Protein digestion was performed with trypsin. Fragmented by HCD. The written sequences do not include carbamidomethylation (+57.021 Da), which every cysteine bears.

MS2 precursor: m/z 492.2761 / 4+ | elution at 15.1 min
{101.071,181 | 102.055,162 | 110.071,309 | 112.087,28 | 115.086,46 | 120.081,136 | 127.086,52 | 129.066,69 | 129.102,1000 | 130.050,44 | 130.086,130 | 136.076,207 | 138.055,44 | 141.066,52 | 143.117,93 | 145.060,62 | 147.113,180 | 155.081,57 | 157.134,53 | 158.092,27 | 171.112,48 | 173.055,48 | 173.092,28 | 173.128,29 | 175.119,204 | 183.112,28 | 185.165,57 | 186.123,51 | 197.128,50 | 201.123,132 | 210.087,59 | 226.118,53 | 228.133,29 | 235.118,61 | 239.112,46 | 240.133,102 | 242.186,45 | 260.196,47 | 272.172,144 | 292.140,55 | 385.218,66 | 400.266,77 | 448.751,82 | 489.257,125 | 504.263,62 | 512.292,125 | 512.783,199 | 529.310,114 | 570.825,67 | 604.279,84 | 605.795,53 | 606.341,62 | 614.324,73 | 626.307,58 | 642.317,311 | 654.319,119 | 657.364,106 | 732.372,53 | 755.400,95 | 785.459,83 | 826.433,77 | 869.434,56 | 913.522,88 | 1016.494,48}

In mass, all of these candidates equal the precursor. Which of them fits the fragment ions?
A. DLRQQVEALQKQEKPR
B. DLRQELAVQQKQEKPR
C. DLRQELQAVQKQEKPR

B. Number of matched b and y ions: 9 for A, 13 for B and 11 for C.

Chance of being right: 0.99
Peak assignments: [(101.07, "immonium Q"), (102.06, "immonium E"), (112.09, "immonium R-NH3"), (158.09, "y1-NH3"), (175.12, "y1"), (201.12, "a2"), (272.17, "y2"), (385.22, "b3"), (400.27, "y3"), (448.75, "y7-NH3(2+)"), (512.29, "y8-H2O(2+)"), (512.78, "y8-NH3(2+)"), (529.31, "y4"), (570.83, "y9(2+)"), (606.34, "y10(2+)"), (614.32, "a5"), (642.32, "b5"), (657.36, "y5"), (755.40, "b6"), (785.46, "y6"), (826.43, "b7"), (913.52, "y7")]